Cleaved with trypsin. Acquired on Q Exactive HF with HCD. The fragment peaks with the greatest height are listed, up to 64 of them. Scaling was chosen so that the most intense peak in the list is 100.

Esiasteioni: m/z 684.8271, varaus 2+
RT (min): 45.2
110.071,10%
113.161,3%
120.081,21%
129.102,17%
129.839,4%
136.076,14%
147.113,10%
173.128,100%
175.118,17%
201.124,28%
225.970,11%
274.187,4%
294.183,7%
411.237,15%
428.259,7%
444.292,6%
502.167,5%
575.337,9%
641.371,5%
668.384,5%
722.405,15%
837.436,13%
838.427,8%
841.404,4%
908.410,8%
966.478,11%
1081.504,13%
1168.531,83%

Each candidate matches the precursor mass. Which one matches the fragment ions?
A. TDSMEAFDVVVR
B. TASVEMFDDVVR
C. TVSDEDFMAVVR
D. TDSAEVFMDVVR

Answer: C

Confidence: almost certain, 99%
Peaks accounted for:
120.081,imm F
173.128,a2+
175.118,y1+
201.124,b2+
274.187,y2+
444.292,y4+
575.337,y5+
722.405,y6+
837.436,y7+
966.478,y8+
1081.504,y9+
1168.531,y10+